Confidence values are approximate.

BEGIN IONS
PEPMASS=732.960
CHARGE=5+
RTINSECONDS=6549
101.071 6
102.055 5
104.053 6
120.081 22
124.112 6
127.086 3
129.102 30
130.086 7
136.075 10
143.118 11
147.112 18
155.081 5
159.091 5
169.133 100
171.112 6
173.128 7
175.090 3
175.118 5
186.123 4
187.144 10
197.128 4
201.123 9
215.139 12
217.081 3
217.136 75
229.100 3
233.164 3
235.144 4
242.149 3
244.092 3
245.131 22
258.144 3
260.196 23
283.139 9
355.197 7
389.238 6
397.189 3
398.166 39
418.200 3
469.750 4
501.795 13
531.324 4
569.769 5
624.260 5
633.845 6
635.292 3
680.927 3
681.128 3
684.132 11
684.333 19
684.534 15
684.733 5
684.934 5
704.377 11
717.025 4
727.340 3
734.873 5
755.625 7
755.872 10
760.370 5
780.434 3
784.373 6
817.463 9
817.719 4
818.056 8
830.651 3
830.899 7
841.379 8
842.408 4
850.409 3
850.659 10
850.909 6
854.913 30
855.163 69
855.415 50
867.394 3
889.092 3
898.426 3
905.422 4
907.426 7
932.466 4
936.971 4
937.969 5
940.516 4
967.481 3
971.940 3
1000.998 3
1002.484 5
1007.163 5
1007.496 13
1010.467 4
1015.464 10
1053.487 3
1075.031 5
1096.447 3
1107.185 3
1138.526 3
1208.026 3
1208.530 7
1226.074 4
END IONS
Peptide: LMPGQDPEKTIGDMFQNQDRNQDGKITVDELK - probable, 90%
Formula: C154H250N44O55S2; Calculated monoisotopic mass: 3659.7560 Da; Share of listed intensity explained: 47%; Bonds covered: 15 of 31; Protein match: Peptidyl-prolyl cis-trans isomerase FKBP10 (FKBP10, Q96AY3); Measured neutral mass: 3659.764 Da; Order not shown by the fragments: L1-M2, G4-D6, P7-K9, G12-D13, M14-F15, N17-D23, G24-K25, T27-D29
Fragment matches:
imm(Q): 101.07
imm(E): 102.06
imm(M): 104.05
imm(F): 120.08
y1-H2O: 129.10
y1-NH3: 130.09
y1: 147.11
a2: 217.14
b2: 245.13
y2: 260.20
internal-PGQ: 283.14
internal-PEK: 355.20
y3: 389.24
internal-PGQD: 398.17
y9++: 501.80
internal-PGQDPE: 624.26
y30^5: 684.13
y30^5 13C: 684.33
y30^5 13C2: 684.53
y30^5 13C3: 684.73
y6: 704.38
y19+++: 760.37
y7: 817.46
y21+++: 817.72
y21+++ 13C: 818.06
y22+++: 855.42
y23+++: 889.09
y16++: 936.97
y17++: 1001.00
y26+++: 1007.16
y26+++ 13C: 1007.50
y29+++: 1107.19
y21++: 1226.07

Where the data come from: Material from Homo sapiens was analysed. Conditions of this sample: method: strong cation exchange fractionation; extract: strong cation exchange peptide fraction; fraction: SCX fraction 5. The protease used was trypsin. Spectra were acquired by HCD fragmentation.